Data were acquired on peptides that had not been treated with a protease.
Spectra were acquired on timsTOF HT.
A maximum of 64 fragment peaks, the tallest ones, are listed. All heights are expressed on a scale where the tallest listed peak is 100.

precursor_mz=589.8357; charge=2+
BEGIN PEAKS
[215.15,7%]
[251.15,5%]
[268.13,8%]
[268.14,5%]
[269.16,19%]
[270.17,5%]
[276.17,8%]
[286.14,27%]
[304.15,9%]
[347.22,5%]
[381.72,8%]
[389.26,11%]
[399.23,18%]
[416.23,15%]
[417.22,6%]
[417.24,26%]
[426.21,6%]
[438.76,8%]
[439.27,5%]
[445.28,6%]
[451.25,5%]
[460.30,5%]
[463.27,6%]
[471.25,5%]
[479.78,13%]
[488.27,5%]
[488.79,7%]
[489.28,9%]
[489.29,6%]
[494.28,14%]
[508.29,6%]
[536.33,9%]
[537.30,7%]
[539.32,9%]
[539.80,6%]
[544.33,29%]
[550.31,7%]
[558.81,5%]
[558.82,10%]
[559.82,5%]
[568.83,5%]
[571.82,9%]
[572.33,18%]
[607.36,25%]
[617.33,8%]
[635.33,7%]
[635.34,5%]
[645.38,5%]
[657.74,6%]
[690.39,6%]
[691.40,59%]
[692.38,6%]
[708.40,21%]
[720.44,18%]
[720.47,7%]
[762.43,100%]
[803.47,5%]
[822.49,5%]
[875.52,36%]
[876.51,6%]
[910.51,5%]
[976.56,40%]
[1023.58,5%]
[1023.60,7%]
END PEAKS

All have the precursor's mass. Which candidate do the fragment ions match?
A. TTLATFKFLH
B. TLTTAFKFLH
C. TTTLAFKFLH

TTTLAFKFLH, listed as C.

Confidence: very high
Interpreted peaks:
269.16 y2
416.23 y3
544.33 y4
691.40 y5
762.43 y6
381.72 y6++
875.52 y7
976.56 y8
488.79 y8++
539.32 y9++
304.15 b3
488.27 b5
635.34 b6
910.51 b8
1023.60 b9
479.78 y8-H2O++
286.14 b3-H2O
399.23 b4-H2O
617.33 b6-H2O
276.17 int. FK
389.26 int. KFL
494.28 int. AFKF
536.33 int. FKFL